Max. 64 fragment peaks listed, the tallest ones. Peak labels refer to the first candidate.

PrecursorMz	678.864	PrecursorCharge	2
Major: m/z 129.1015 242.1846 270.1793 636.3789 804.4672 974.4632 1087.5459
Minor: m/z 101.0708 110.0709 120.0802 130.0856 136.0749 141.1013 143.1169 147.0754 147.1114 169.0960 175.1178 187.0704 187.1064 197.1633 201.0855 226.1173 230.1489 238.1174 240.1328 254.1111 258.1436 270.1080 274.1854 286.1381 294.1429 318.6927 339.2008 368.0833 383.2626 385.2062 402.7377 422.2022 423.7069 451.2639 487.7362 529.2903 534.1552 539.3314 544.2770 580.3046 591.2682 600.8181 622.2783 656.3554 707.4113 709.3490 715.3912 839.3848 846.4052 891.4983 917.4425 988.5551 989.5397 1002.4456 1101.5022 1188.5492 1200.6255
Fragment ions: 175.1178: y1, 451.2639: y3, 580.3046: y4, 709.3490: y5, 846.4052: y6, 423.7069: y6 2+, 917.4425: y7, 974.4632: y8, 487.7362: y8 2+, 1087.5459: y9, 544.2770: y9 2+, 1200.6255: y10, 600.8181: y10 2+, 270.1793: b2, 383.2626: b3, 129.1015: a1, 242.1846: a2, 110.0709: immonium H, 136.0749: immonium Y
What it could be:
- (cam)-VILGAHEEYIR | 65%
Measured neutral mass: 1355.713 Da

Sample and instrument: The enzyme used for digestion was trypsin. Note that the data were acquired on Q Exactive with HCD fragmentation.